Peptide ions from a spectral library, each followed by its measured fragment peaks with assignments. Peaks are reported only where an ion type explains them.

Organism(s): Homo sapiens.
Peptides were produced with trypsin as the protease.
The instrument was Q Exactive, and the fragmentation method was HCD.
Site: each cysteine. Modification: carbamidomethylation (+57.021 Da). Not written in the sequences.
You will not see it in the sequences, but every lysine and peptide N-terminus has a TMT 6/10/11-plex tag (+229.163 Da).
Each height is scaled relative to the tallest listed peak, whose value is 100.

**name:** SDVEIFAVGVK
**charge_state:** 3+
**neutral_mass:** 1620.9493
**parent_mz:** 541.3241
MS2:
102.055 4 [immonium E], 120.081 100 [immonium F], 143.118 6 [int AV-CO],
157.097 2 [int VG], 171.113 2 [int AV], 191.118 4 [int FA-CO],
219.113 4 [int FA], 228.135 1 [int AVG], 230.170 16 [tag ion],
233.165 1 [int IF-CO], 261.160 1 [int IF], 317.202 2 [b(1)],
376.276 37 [y(1)], 432.229 14 [b(2)], 475.344 14 [y(2)],
503.302 1 [a(3)], 531.298 11 [b(3)], 532.366 48 [y(3)],
631.434 11 [y(4)], 632.346 6 [a(4)], 660.340 64 [b(4)],
702.470 5 [y(5)], 745.429 5 [a(5)], 755.414 1 [b(5)-H2O],
773.424 40 [b(5)], 892.498 2 [a(6)], 920.493 8 [b(6)],
991.529 4 [b(7)]
Assignment confidence: 99%

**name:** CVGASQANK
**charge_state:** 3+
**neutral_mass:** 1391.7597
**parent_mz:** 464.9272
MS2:
101.071 25 [immonium Q], 141.066 8 [int AS-H2O], 159.076 3 [int AS],
198.087 12 [int SQ-H2O], 216.098 13 [int SQ], 230.170 100 [tag ion],
362.205 19 [a(1)], 376.275 41 [y(1)], 390.200 57 [b(1)],
461.273 11 [a(2)], 473.291 15 [y(2)-NH3], 489.269 27 [b(2)],
490.318 45 [y(2)], 544.328 4 [y(3)-NH3], 546.290 90 [b(3)],
561.355 37 [y(3)], 589.332 24 [a(4)], 617.327 46 [b(4)],
672.386 8 [y(4)-NH3], 676.362 5 [a(5)], 686.348 13 [b(5)-H2O],
704.359 10 [b(5)]
Assignment confidence: 99%

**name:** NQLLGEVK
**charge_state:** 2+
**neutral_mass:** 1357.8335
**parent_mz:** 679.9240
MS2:
230.170 100 [tag ion], 242.150 2 [int QL], 316.218 9 [a(1)],
344.213 30 [b(1)], 376.275 38 [y(1)], 444.277 14 [a(2)],
472.271 46 [b(2)], 475.344 20 [y(2)], 557.359 13 [a(3)],
585.355 30 [b(3)], 604.385 5 [y(3)], 661.408 25 [y(4)],
670.446 3 [a(4)], 671.410 7 [p-NH3^2+], 698.439 13 [b(4)],
755.459 7 [b(5)], 774.491 17 [y(5)], 856.507 5 [a(6)],
867.484 2 [b(6)-NH3], 884.503 14 [b(6)], 887.576 9 [y(6)],
983.575 4 [b(7)], 998.614 2 [y(7)-NH3], 1015.636 2 [y(7)]
Assignment confidence: 99%

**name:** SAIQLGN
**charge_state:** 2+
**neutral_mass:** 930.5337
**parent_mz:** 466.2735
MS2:
101.071 32 [immonium Q], 116.034 3 [y(1)-NH3], 133.061 76 [y(1)],
143.118 3 [int LG-CO], 171.113 5 [int LG], 172.071 3 [y(2)-H2O],
173.056 60 [y(2)-NH3], 190.082 29 [y(2)], 214.155 2 [int IQ-CO],
230.170 20 [tag ion], 242.150 2 [int IQ], 286.139 1 [y(3)-NH3],
289.207 5 [a(1)], 303.166 2 [y(3)], 317.202 21 [b(1)],
360.244 17 [a(2)], 370.229 4 [b(2)-H2O], 388.239 100 [b(2)],
473.328 22 [a(3)], 501.323 90 [b(3)], 601.387 14 [a(4)],
611.371 1 [b(4)-H2O], 629.381 67 [b(4)], 714.471 2 [a(5)],
742.466 4 [b(5)], 799.486 2 [b(6)]
Assignment confidence: 99%

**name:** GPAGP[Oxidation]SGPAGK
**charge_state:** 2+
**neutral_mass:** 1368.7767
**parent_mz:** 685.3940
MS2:
226.118 3 [int PAG], 230.170 100 [tag ion], 259.197 9 [a(1)],
287.191 24 [b(1)], 376.275 12 [y(1)], 384.244 4 [b(2)],
427.286 12 [a(3)], 433.297 13 [y(2)], 455.281 13 [b(3)],
484.309 3 [a(4)], 512.303 12 [b(4)], 542.303 2 [y(10)^2+],
601.387 14 [y(4)], 658.408 10 [y(5)], 712.382 5 [b(6)],
745.441 3 [y(6)], 769.403 7 [b(7)], 858.487 10 [y(7)],
915.510 9 [y(8)], 986.548 2 [y(9)], 1083.600 6 [y(10)]
Assignment confidence: 90%

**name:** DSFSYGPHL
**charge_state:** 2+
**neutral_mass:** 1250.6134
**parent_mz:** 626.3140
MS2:
110.072 100 [immonium H], 120.081 11 [immonium F], 136.076 65 [immonium Y],
207.124 18 [int PH-CO], 230.170 68 [tag ion], 235.119 22 [int PH],
251.150 5 [y(2)-H2O], 269.160 23 [y(2)], 292.140 5 [int GPH],
345.197 13 [b(1)], 366.213 8 [y(3)], 404.233 5 [a(2)],
423.234 4 [y(4)], 432.229 10 [b(2)], 551.301 8 [a(3)],
551.761 4 [b(8)-H2O^2+], 579.301 19 [b(3)], 638.334 8 [a(4)],
648.318 18 [b(4)-H2O], 666.329 40 [b(4)], 801.397 11 [a(5)],
811.380 6 [b(5)-H2O], 829.392 11 [b(5)], 886.413 43 [b(6)]
Assignment confidence: 99%